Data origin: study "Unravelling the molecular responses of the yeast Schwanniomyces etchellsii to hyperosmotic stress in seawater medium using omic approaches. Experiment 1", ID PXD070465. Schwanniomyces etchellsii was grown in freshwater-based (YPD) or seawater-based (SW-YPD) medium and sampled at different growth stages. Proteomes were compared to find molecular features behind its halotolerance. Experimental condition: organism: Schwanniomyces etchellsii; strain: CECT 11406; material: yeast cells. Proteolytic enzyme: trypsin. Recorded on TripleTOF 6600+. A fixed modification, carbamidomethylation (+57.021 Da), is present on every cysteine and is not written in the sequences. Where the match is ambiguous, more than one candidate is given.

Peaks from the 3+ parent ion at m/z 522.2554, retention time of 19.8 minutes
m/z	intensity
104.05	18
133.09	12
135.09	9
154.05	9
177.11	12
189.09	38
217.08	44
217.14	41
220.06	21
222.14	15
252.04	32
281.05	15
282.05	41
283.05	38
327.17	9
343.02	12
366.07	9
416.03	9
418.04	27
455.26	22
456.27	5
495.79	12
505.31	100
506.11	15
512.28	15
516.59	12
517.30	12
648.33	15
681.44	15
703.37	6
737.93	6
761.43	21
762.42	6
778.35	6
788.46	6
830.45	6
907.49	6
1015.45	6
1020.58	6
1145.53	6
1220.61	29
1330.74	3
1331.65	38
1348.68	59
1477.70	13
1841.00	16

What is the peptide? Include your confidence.
SEQDDTKLMEALGK
Estimated probability: 99%

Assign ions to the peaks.
mz,ion
1348.68,y12
217.08,b2
189.09,a2
1331.65,y12-NH3
1220.61,y11
761.43,y7
104.05,M immonium
648.33,y6
1477.70,y13
495.79,y9++
516.59,prec-NH3+++
517.30,y5

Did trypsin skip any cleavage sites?
Number missed: 1, directly after K7.

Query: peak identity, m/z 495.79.
Ion: y9++. m/z: 495.79. Corresponds to the last 9 residues (TKLMEALGK), charge 2+.

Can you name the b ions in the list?
b2.